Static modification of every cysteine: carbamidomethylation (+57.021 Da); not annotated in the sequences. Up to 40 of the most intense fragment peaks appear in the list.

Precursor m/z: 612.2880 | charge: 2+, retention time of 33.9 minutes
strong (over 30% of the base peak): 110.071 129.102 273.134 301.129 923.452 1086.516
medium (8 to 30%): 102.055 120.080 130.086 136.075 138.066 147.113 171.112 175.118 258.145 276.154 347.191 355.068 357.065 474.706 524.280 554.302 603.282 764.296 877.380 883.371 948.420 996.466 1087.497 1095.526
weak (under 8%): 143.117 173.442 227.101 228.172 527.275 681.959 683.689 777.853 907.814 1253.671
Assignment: HYGYNELAEK, probability 99%
Modifications: none | Chemical formula: C55H78N14O18 | Monoisotopic mass: 1222.5619 Da | Precursor error: -0.3 ppm | Matched intensity: 68% | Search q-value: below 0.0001 | Order taken from the database: G3-E6
Assignments:
immonium E	102.055
immonium H	110.071
y1-H2O	129.102
y1-NH3	130.086
immonium Y	136.075
y1	147.113
y2-H2O	258.145
a2	273.134
y2	276.154
b2	301.129
y3	347.191
b8^2	474.706
parent-H2O^2	603.282
b6	764.296
b7	877.380
y8	923.452
b8	948.420
y9	1086.516

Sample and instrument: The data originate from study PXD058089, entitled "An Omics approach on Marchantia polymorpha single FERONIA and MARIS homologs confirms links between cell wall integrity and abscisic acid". The sample under study is from Marchantia polymorpha. Conditions of this sample: run type: fraction series; material: thallus with rhizoids; pooled conditions: Tak-1, Tak-2, Mpfer-1, Mpmri-1; extract: strong cation exchange fractionation; fraction: SCX fraction 8. Cleaved with trypsin. Spectra from Q Exactive Plus, fragmentation method HCD.